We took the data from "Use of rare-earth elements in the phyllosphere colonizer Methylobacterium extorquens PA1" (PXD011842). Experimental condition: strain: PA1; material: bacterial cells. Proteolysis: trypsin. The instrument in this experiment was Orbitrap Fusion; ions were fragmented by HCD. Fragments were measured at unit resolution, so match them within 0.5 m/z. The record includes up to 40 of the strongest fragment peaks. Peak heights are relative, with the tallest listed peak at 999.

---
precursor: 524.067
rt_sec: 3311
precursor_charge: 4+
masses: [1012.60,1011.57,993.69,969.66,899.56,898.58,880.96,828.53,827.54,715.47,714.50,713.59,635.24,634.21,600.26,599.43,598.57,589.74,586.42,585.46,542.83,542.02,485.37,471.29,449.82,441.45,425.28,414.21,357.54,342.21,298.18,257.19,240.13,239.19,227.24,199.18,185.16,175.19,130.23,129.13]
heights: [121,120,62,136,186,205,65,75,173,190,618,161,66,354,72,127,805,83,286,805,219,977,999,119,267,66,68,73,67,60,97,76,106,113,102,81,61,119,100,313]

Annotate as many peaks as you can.
- 175.19: y1
- 585.46: y5
- 713.59: y6
- 969.66: y9
- 485.37: y9++
- 542.02: y10++
- 634.21: y12++
- 471.29: b5
- 714.50: b8
- 827.54: b9
- 414.21: b9++
- 1011.57: b11
- 993.69: b11-H2O
- 449.82: b10++ or y8++
- 598.57: y11++ or b13++
- 898.58: y8 or b10
- 586.42: y5 M+1
- 715.47: b8 M+1
- 828.53: b9 M+1

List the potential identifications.
- KATVAAGDLALIAGQKPVITR (0.99)

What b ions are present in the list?
b5, b8, b9 and b11.

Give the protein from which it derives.
Large ribosomal subunit protein uL5 (rplE, A0A1S1P4W9), residues 58 to 78.